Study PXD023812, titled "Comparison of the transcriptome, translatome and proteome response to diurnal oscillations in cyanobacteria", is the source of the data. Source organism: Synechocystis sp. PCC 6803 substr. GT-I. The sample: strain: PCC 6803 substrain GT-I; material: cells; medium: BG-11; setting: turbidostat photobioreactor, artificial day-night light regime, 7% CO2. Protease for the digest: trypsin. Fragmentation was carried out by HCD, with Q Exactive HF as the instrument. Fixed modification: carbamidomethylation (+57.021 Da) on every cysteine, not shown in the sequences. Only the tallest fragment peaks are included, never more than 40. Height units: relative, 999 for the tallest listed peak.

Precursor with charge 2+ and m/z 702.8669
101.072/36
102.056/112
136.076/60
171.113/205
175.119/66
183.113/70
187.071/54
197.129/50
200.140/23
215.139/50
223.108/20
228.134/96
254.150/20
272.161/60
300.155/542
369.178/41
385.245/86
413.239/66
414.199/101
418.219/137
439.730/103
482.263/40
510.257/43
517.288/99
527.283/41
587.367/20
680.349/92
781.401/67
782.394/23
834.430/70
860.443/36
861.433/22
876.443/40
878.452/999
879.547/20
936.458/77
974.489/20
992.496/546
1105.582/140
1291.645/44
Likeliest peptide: LGEINPTYVGWR
ID confidence: 0.99
Modifications: none | Chemical formula: C65H97N17O18 | Backbone bonds with an ion: 10 of 11 | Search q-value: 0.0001 | Taxon: Synechocystis sp.
Labelled peaks: 175.12 is y1 | 418.22 is y3 | 517.29 is y4 | 680.35 is y5 | 781.40 is y6 | 878.45 is y7 | 439.73 is y7 2+ | 992.50 is y8 | 1105.58 is y9 | 1291.65 is y11 | 171.11 is b2 | 300.16 is b3 | 413.24 is b4 | 527.28 is b5 | 860.44 is y7-H2O | 861.43 is y7-NH3 | 974.49 is y8-H2O | 510.26 is b5-NH3 | 272.16 is a3 | 385.25 is a4 | 187.07 is GE internal | 200.14 is IN-CO internal | 228.13 is IN internal | 414.20 is GEIN internal | 102.06 is imm(E) | 136.08 is imm(Y)